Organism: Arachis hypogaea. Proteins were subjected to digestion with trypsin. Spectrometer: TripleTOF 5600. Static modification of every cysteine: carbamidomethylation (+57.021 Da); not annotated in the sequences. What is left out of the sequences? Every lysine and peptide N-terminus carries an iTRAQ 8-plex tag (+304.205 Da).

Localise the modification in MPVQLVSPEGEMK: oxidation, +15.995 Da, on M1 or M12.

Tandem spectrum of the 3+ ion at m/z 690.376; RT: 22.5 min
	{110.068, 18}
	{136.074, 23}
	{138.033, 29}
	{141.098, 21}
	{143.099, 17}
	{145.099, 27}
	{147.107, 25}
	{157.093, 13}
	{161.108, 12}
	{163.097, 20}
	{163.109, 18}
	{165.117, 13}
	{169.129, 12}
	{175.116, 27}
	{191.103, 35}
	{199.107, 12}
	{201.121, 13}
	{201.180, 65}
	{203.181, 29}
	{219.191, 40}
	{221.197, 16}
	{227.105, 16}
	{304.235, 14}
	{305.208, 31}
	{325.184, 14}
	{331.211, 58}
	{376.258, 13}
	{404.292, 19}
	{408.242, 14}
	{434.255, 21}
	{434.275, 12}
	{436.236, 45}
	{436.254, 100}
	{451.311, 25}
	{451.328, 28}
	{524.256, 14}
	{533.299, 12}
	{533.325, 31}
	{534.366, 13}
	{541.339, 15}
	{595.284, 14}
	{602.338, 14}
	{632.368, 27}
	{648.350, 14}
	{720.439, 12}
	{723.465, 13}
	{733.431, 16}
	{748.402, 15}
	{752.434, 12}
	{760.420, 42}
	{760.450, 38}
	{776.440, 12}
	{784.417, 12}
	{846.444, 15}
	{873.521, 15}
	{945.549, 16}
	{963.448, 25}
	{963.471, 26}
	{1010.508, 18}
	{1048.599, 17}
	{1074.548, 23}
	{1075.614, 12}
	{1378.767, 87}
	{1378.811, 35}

The fragment evidence, b1 at 436.254, b3 at 632.368 and b4 at 760.420, agrees with M12 but not with M1. M12 carries the modification: MPVQLVSPEGEM[Oxidation]K.

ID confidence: 99%
Fragment annotation:
| m/z | ion |
|---|---|
| 451.311 | y1 |
| 784.417 | y4 |
| 1010.508 | y6 |
| 436.254 | b1 |
| 533.299 | b2 |
| 632.368 | b3 |
| 760.420 | b4 |
| 873.521 | b5 |
| 305.208 | whole tag |